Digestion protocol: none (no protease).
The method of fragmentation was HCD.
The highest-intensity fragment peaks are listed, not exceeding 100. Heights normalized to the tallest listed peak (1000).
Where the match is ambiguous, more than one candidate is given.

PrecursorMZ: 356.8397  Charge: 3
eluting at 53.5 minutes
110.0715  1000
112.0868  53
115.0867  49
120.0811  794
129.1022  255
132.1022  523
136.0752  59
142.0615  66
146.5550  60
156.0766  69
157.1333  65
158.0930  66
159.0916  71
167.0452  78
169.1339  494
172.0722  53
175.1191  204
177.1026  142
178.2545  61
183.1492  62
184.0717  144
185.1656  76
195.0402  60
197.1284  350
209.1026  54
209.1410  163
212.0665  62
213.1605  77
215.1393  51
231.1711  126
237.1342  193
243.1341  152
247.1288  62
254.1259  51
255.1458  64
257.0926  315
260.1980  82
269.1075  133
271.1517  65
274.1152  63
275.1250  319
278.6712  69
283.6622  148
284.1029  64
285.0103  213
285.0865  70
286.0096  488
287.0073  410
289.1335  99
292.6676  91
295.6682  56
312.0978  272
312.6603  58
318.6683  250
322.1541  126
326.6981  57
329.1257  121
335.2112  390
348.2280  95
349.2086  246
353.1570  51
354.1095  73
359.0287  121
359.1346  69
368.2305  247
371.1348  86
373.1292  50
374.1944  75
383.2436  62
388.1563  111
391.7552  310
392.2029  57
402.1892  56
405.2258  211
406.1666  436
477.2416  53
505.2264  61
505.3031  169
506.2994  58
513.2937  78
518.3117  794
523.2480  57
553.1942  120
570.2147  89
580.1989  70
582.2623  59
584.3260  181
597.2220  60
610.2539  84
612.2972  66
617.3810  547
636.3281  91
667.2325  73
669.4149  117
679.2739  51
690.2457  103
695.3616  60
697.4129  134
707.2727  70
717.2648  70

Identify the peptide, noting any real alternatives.
NNGFMHHVL - 95%

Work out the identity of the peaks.
110.0715 imm(H)
120.0811 imm(F)
132.1022 y1
212.0665 b2-NH3
213.1605 y2-H2O
231.1711 y2
318.6683 y5++
368.2305 y3
374.1944 int(HHV)
392.2029 y6++
406.1666 int(MHH)
636.3281 y5

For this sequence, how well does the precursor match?
The theoretical value, m/z 356.8396, yields a relative error of +0.2 ppm.